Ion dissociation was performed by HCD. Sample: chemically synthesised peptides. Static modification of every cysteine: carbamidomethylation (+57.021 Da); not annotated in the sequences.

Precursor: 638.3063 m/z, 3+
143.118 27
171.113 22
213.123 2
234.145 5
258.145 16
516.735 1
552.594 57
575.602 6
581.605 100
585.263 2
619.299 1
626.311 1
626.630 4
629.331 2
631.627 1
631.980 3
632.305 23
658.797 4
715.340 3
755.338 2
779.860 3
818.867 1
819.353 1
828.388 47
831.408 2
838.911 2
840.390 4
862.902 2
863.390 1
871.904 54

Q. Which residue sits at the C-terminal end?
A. K, lysine.

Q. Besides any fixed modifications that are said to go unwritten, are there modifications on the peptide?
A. The answer is no.

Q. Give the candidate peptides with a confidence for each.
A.
1. GISPEIFHSSHQETESK	0.99

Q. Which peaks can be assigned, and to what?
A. [(234.145, "y2"), (516.735, "y9^2"), (585.263, "y10^2"), (658.797, "y11^2"), (715.340, "y12^2"), (779.860, "y13^2"), (828.388, "y14^2"), (552.594, "y14^3"), (871.904, "y15^2"), (581.605, "y15^3"), (619.299, "y16^3"), (171.113, "b2"), (258.145, "b3"), (840.390, "b15^2"), (862.902, "y15-H2O^2"), (863.390, "y15-NH3^2"), (143.118, "a2"), (632.305, "precursor-H2O^3")]